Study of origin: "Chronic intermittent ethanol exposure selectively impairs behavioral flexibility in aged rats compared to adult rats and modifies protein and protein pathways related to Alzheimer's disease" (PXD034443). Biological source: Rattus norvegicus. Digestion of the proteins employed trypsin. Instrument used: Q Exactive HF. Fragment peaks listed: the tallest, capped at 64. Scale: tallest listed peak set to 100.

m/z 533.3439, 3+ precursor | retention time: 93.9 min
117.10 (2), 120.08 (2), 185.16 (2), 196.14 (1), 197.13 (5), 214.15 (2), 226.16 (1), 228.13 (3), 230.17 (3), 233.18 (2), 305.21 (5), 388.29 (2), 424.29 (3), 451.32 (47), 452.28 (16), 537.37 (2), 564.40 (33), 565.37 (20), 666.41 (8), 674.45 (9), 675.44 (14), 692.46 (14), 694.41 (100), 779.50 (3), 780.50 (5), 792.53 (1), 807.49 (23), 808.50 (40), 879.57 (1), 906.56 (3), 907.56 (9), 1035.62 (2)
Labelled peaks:
| m/z | ion |
|---|---|
| 451.32 | y1 +K(tmtpro) |
| 226.16 | y1 2+ |
| 564.40 | y2 +L |
| 692.46 | y3 +Q |
| 452.28 | b1 +(tmtpro)-F |
| 565.37 | b2 +L |
| 694.41 | b3 +E |
| 807.49 | b4 +L |
| 906.56 | b5 +V |
| 674.45 | y3-H2O |
| 675.44 | y3-NH3 |
| 424.29 | a1 |
| 537.37 | a2 |
| 666.41 | a3 |
| 779.50 | a4 |
| 228.13 | VQ internal |
| 120.08 | F immonium |
| 305.21 | cleaved tag |
Peptide candidates:
* (tmtpro)-FLELVQLK(tmtpro) (confident, 99%)
Formula: C64[13C]14H130N12[15N]4O18 | Calculated mass: 1597.0100 Da | Explained intensity: 80% | Backbone bonds with an ion: 7 of 7 | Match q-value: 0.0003 | Taxon: Rattus norvegicus | Residues the ladder does not order: none